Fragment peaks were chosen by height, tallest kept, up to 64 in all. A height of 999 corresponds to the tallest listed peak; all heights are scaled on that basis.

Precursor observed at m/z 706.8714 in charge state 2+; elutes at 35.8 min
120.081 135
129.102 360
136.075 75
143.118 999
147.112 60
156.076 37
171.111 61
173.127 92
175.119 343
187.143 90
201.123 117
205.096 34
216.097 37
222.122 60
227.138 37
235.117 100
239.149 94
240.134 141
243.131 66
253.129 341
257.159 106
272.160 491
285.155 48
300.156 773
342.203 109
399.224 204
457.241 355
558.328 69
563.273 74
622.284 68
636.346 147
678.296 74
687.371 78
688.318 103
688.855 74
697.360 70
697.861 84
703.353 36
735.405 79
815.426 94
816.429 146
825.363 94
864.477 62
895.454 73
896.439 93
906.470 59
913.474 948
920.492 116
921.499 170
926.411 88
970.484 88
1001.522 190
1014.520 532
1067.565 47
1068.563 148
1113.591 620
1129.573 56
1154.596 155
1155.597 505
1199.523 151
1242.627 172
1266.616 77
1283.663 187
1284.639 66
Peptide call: (cam)-IEVTPPNTTVER, medium, 80%
Precursor neutral mass: 1411.728 Da
Peaks accounted for: 143.118 is a1, 913.474 is y8, 300.156 is b2, 1113.591 is y10, 1014.520 is y9, 272.160 is a2, 457.241 is y8 2+, 175.119 is y1, 399.224 is b3, 1242.627 is y11, 816.429 is y7, 201.123 is internal VT, 173.127 is internal VT-CO, 697.861 is parent-H2O 2+, 171.111 is b1, 216.097 is internal NT

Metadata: For digestion, trypsin was used. Measured on Q Exactive Plus (HCD).